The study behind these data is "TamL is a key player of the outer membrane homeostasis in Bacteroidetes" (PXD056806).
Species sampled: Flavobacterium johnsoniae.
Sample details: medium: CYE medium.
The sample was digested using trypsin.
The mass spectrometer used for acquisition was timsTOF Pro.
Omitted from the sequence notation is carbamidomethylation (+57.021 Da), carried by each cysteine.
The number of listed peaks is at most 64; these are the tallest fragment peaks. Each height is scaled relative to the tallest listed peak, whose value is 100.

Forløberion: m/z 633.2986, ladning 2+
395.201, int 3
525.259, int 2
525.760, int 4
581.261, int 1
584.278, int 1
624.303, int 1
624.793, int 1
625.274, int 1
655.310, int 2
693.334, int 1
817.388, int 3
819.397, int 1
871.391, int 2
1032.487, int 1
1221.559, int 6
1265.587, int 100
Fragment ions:
395.201,y3
525.259,y9++
581.261,y5
624.303,p-H2O++
624.793,p-NH3++
817.388,y7-NH3
871.391,b8
1032.487,y9-NH3
1265.587,p
Proposed sequence: TDNTPRADYGR
Confidence in the match: 90%
Modified residues: none | Chemical formula: C51H80N18O20 | Error: +2.4 ppm | Matched intensity: 88% | Cleavages seen: 3 of 10 | Measured neutral mass: 1264.583 Da | Order not fixed by the main ion series: T1-D2, N3-R6, A7-D8, Y9-R11